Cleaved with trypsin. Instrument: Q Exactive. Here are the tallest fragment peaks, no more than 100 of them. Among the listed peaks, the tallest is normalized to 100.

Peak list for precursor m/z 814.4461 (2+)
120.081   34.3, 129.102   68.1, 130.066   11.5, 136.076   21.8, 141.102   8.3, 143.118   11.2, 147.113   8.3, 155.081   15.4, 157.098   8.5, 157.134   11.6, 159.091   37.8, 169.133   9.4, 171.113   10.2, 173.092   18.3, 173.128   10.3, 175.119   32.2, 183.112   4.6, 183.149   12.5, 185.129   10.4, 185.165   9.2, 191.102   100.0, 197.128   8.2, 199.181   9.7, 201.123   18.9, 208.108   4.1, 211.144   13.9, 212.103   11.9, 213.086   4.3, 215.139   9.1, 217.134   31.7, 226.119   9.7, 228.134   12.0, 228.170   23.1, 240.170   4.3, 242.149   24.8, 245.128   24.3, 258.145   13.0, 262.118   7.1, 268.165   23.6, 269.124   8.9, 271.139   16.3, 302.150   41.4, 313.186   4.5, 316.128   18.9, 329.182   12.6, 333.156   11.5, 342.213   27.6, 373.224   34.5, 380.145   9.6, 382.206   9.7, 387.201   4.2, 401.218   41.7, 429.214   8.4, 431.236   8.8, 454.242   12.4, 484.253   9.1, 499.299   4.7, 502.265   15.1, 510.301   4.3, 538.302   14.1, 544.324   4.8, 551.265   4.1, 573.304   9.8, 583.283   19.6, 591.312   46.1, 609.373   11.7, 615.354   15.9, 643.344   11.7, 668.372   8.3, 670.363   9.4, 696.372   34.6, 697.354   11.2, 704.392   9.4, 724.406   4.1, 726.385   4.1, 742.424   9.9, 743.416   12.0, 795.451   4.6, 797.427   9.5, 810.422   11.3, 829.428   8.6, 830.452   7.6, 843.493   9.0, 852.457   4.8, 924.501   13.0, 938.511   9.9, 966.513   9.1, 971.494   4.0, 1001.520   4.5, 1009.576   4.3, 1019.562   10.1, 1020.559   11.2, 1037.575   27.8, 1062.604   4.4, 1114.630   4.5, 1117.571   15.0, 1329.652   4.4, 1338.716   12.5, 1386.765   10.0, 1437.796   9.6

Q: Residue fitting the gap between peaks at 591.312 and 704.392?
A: The difference is 113.080, which corresponds to leucine or isoleucine (L/I), residue mass 113.084.

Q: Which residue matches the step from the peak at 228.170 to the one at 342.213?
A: The gap amounts to 114.043; the matching residue is asparagine (N) at residue mass 114.043.

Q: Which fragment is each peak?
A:
y2 191.102
y6 591.312
internal PFGV 401.218
internal PFG 302.150
imm. W 159.091
internal PGLWEL 696.372
imm. F 120.081
b9 1037.575
b3 342.213
internal PGL 268.165
b2 228.170
internal PGLWE 583.283
y2-H2O 173.092
internal PFGVT 502.265
b2-NH3 211.144
b8 924.501
internal GVT 258.145
y4-H2O 329.182
b12 1338.716
b8-NH3 2+ 454.242
b6 609.373
b9-NH3 1020.559
b9-H2O 1019.562
y6-H2O 573.304
internal NPGL 382.206
b13 1437.796
y7 704.392
internal NPG 269.124
internal LWE 429.214
b7 795.451
y9-H2O 1001.520
a9 1009.576

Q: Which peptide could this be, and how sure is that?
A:
  VKNPGLWELPFGVTA (prob. 99%)

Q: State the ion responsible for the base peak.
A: That's y2 at m/z 191.102, in other words the last 2 residues (TA), charge 1+.